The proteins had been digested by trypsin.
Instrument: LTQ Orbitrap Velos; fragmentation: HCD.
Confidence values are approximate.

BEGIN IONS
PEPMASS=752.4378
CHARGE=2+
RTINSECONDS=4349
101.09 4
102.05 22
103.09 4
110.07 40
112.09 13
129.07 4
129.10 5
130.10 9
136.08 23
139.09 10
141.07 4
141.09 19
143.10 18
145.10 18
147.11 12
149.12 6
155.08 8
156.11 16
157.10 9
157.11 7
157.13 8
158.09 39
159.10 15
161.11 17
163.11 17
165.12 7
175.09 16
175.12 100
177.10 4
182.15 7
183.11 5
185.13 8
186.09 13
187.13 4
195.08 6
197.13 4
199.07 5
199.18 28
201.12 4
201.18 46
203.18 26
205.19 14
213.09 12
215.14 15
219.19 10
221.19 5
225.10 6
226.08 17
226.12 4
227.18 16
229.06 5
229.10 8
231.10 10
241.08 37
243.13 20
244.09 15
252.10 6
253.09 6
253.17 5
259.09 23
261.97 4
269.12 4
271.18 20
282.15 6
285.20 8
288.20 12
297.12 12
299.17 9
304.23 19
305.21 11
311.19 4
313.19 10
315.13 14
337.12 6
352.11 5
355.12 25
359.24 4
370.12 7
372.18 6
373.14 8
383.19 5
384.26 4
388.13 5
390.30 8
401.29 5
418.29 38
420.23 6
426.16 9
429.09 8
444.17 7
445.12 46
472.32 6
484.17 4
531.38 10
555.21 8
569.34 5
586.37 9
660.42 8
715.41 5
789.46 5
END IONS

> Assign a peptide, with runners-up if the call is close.
[+304.2054]-LLEEENALLR (confident)

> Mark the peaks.
m/z 102.05: imm(E)
m/z 112.09: imm(R-NH3)
m/z 157.11: y1-H2O
m/z 158.09: y1-NH3
m/z 175.12: y1
m/z 271.18: y2-NH3
m/z 288.20: y2
m/z 297.12: internal ENA-H2O
m/z 299.17: internal NAL
m/z 305.21: intact tag
m/z 315.13: internal ENA
m/z 355.12: internal EEN-H2O
m/z 370.12: internal EEE-H2O
m/z 372.18: internal LEE
m/z 373.14: internal EEN
m/z 384.26: y3-NH3
m/z 388.13: internal EEE
m/z 390.30: a1
m/z 401.29: y3
m/z 418.29: b1
m/z 444.17: internal EENA
m/z 472.32: y4
m/z 531.38: b2
m/z 569.34: y5-NH3
m/z 586.37: y5
m/z 660.42: b3
m/z 715.41: y6
m/z 789.46: b4

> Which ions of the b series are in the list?
b1, b2, b3 and b4.

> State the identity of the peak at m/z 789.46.
m/z 789.46: b4, the first 4 residues (LLEE), charge 1+.

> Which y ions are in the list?
y1, y2, y3, y4, y5 and y6.

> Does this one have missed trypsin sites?
No.